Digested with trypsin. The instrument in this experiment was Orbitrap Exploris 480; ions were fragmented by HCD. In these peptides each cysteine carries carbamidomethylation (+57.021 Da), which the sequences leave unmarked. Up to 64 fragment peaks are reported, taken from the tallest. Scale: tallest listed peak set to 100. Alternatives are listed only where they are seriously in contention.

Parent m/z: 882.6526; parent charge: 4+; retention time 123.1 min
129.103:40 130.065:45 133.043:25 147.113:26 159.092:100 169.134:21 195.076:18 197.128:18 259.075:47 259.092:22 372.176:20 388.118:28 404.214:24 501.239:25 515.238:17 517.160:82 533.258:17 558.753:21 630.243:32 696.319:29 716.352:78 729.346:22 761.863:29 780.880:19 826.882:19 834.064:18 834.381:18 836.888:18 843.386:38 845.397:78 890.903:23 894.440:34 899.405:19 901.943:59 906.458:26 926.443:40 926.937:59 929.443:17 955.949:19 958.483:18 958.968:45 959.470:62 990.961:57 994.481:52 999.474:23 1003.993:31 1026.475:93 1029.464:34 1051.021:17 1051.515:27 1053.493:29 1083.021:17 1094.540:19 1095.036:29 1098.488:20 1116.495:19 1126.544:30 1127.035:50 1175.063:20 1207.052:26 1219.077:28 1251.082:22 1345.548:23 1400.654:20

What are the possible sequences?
{"VPTSNTEGGWSCSLAEYIRHNDM(+15.99)PIYEAADK": 0.95}

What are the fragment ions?
y1-H2O (129.103), imm. C(cam) (133.043), y1 (147.113), imm. W (159.092), a2 (169.134), b2 (197.128), y4 (404.214), y5 (533.258), y6 (696.319), b7 (729.346), b9 (843.386), y15-CH4SO++ (894.440), y8 (906.458), y15++ (926.443), y15++ isotope (926.937), y16-CH4SO++ (958.968), y16-CH4SO++ isotope (959.470), y16++ (990.961), y17-CH4SO++ (994.481), y17++ (1026.475), b10 (1029.464), y18-CH4SO++ (1051.021), y18-CH4SO++ isotope (1051.515), y9 (1053.493), y18++ (1083.021), y19-CH4SO++ (1094.540), y19-CH4SO++ isotope (1095.036), b11-H2O (1098.488), b11 (1116.495), y19++ (1126.544), b13-H2O (1345.548)

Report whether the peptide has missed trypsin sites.
The count is 1, after R19.

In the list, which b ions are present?
b2, b7, b9, b10 and b11.

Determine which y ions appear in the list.
y1, y4, y5, y6, y8, y9, y15, y16, y17, y18 and y19.